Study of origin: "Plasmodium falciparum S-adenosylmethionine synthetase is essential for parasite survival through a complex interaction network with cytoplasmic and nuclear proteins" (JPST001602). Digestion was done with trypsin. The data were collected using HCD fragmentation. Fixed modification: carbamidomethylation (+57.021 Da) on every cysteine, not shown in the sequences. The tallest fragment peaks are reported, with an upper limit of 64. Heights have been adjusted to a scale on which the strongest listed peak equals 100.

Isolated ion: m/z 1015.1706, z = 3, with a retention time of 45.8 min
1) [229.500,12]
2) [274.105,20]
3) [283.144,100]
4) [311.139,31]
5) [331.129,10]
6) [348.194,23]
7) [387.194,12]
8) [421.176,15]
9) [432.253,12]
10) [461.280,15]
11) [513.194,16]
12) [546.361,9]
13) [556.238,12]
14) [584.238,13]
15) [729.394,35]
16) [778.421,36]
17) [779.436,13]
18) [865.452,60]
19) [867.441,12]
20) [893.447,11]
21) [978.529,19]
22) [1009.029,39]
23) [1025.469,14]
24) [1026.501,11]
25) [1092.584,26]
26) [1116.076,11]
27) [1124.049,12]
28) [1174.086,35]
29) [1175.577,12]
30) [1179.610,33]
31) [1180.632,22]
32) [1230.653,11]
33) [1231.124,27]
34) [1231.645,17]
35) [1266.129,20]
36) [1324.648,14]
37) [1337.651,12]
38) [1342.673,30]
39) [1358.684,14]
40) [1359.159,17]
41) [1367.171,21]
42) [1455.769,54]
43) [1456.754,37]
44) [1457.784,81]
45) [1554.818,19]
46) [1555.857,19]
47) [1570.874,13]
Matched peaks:
- 432.25: y4
- 778.42: y8
- 865.45: y9
- 978.53: y10
- 1092.58: y11
- 1179.61: y12
- 1342.67: y13
- 1455.77: y14
- 1554.82: y15
- 1009.03: y19(2+)
- 1174.09: y22(2+)
- 1230.65: y23(2+)
- 1266.13: y24(2+)
- 1367.17: y26(2+)
- 311.14: b2
- 513.19: b4
- 584.24: b5
- 1324.65: y13-18
- 1358.68: y26-17(2+)
- 283.14: a2
- 556.24: a5
- 274.11: int. SDA
Proposed sequence: YFSDAITNDPLDHVLYSNLSGAFASLGR
Reliability: high, 99%
Modified residues: none; Formula: C137H203N35O44; Calculated mass: 3042.4723 Da; Mass error: +5.8 ppm; Backbone bonds with an ion: 14 of 27; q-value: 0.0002; Precursor neutral mass: 3042.490 Da; Order taken from the database: Y1-F2, S3-D4, T7-D9, P10-H13, G21-A24, S25-R28